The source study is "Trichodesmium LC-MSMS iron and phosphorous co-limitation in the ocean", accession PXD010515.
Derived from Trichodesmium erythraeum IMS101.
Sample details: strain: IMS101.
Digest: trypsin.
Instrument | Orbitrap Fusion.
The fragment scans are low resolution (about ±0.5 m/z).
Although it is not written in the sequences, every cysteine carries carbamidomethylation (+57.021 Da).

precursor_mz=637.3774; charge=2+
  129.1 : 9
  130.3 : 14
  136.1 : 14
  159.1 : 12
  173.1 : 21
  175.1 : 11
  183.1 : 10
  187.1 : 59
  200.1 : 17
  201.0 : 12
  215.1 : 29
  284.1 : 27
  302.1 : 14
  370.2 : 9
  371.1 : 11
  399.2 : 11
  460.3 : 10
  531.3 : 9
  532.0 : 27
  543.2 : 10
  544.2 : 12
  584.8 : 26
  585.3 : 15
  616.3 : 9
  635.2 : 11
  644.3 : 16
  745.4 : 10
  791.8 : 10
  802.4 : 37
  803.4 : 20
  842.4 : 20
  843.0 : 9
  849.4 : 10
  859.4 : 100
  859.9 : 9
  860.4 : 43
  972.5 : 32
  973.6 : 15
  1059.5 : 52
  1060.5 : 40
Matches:
* TLSIGGTLAALTR (almost certain)
Monoisotopic mass: 1272.7402 Da
Matched intensity: 62%
Bonds covered: 9 of 12
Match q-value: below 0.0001
Protein match: tRNA pseudouridine synthase B (truB, Q112N2)
Residues: 183-195
Taxon: Trichodesmium erythraeum
Stretches of unproven order: T1-L2, A10-T12
Ion assignments: 175.1: y1 | 187.1: a2 | 215.1: b2 | 284.1: b3-H2O | 302.1: b3 | 371.1: y3-H2O | 460.3: y4 | 531.3: y5 | 644.3: y6 | 745.4: y7 | 802.4: y8 | 803.4: y8 13C | 842.4: y9-NH3 | 859.4: y9 | 972.5: y10 | 973.6: y10 13C | 1059.5: y11 | 1060.5: y11 13C